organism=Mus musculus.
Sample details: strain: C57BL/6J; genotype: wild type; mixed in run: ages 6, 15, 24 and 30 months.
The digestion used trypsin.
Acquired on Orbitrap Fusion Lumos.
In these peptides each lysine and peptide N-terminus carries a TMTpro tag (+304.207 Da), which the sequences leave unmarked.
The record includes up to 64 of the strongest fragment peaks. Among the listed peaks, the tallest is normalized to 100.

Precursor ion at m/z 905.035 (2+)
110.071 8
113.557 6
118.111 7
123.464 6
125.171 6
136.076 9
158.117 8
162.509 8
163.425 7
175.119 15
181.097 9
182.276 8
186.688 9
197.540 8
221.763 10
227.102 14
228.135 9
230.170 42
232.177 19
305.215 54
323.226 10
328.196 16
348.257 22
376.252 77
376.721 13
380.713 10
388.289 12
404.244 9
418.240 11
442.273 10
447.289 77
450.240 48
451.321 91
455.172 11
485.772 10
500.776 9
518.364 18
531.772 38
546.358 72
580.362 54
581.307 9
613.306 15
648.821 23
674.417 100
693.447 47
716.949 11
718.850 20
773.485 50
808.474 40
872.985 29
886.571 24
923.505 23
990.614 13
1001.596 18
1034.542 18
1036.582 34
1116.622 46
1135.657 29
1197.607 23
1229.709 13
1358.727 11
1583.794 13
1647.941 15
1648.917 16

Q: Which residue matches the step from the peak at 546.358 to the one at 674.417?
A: That is a gap of 128.059, so it matches glutamine (Q) (residue mass 128.059).

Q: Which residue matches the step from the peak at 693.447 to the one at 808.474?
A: It works out to 115.027, which fits aspartate (D) (residue mass 115.027).

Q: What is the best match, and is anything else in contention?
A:
  AAVQVLDDIEK (confidence 0.99)

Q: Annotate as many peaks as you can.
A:
ion	m/z
internal VQ	228.135
whole tag	305.215
a1	348.257
b1	376.252
b2	447.289
y1	451.321
a3	518.364
b3	546.358
y2	580.362
b4	674.417
y3	693.447
b5	773.485
y4	808.474
b6	886.571
y5	923.505
b7	1001.596
y6	1036.582
b8	1116.622
y7	1135.657
b9	1229.709